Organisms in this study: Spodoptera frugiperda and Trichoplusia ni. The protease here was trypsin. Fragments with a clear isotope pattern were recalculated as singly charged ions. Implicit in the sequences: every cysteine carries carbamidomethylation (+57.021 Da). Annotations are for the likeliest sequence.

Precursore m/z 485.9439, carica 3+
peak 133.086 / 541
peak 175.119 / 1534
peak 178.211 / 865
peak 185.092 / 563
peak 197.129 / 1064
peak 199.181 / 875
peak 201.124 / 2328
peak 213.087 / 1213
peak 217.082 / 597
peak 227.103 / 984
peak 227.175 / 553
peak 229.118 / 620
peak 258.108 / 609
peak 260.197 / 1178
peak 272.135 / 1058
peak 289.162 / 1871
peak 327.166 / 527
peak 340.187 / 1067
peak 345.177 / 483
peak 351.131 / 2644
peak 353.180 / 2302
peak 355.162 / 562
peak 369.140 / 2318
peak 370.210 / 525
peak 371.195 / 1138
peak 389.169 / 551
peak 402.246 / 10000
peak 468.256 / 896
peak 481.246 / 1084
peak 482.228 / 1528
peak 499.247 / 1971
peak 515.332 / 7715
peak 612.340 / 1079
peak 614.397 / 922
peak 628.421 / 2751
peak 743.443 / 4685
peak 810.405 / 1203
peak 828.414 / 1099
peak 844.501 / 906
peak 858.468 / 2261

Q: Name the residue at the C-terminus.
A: The residue is arginine (R).

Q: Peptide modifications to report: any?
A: The answer is no.

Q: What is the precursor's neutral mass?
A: 1454.810 Da = 3 × (m/z − 1.00728).

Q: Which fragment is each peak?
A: 175.119 y1, 199.181 int LL-CO, 201.124 int DL-CO, 217.082 int TD, 227.175 int LL, 229.118 int DL, 258.108 int QE, 272.135 y2-NH3, 289.162 y2, 353.180 b3-NH3, 370.210 b3, 371.195 int LQE, 402.246 y3, 481.246 b4-H2O, 482.228 b4-NH3, 499.247 b4, 515.332 y4, 612.340 b5, 628.421 y5, 743.443 y6, 810.405 b7-H2O, 828.414 b7, 844.501 y7

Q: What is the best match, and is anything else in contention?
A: QLQELTDLLLNR
Certainty: confident

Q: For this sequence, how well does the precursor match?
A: With a calculated m/z of 485.9437, the error comes to +0.4 ppm.